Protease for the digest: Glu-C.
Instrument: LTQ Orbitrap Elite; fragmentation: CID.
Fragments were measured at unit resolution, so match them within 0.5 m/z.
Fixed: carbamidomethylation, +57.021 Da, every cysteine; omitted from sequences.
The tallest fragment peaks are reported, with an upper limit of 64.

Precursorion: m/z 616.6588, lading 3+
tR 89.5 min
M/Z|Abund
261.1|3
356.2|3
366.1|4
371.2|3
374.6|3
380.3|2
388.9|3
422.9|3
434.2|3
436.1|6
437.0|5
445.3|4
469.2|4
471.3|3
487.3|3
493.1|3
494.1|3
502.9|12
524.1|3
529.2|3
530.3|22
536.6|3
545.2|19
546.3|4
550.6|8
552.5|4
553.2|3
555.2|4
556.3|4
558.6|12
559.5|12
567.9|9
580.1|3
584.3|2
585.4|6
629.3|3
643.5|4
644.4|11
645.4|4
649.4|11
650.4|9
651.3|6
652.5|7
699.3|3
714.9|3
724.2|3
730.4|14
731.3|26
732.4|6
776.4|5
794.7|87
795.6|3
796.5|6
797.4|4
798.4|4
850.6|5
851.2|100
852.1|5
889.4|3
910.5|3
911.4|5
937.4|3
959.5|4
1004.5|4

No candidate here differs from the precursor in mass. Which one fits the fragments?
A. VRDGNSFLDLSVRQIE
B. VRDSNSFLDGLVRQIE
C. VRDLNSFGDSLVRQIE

A

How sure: 0.99
Interpreted peaks:
| m/z | ion |
|---|---|
| 261.1 | y2 |
| 502.9 | b9++ |
| 530.3 | b14+++ |
| 545.2 | y4 |
| 546.3 | y4 iso1 |
| 550.6 | b10-H2O++ or b10-NH3++ |
| 559.5 | b10++ |
| 567.9 | b15+++ |
| 629.3 | b6 |
| 644.4 | y5 |
| 645.4 | y5 iso1 |
| 730.4 | b13++ or y13-H2O++ |
| 731.3 | y6 |
| 732.4 | y6 iso1 |
| 776.4 | b7 |
| 794.7 | b14++ |
| 851.2 | b15++ |
| 889.4 | b8 |
| 959.5 | y8 |
| 1004.5 | b9 |